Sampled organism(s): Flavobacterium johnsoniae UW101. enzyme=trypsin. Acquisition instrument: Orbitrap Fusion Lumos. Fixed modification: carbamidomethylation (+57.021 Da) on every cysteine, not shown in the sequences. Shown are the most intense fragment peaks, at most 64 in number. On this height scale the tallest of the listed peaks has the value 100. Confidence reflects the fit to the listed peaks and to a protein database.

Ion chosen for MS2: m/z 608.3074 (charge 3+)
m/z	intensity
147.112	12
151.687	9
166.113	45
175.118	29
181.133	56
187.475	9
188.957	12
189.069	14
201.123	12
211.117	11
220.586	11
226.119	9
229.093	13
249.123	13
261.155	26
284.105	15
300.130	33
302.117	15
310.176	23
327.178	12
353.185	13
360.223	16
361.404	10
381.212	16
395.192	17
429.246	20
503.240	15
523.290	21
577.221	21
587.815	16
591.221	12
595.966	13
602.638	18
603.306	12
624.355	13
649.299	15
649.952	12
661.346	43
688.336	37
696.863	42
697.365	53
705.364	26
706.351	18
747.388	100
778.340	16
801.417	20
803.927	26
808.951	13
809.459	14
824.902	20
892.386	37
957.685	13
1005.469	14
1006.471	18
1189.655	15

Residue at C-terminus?
R, arginine.

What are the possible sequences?
M[Oxidation]S[Dehydrated]ITAFENLISSAERR, good

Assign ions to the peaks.
166.113 [y2^2], 175.118 [y1], 189.069 [a2], 201.123 [internal-IS], 353.185 [y6^2], 523.290 [y9^2], 587.815 [y10^2], 602.638 [prec-NH3^3], 649.299 [b6], 661.346 [y11^2], 688.336 [y6-NH3], 696.863 [y12^2], 697.365 [y12^2 isotope], 705.364 [y6], 747.388 [y13^2], 778.340 [b7], 801.417 [y7-NH3], 803.927 [y14^2], 824.902 [b15^2], 892.386 [b8], 1005.469 [b9]

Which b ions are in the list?
b6, b7, b8, b9 and b15.

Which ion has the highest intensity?
m/z 747.388: y13^2, the last 13 residues (TAFENLISSAERR), charge 2+.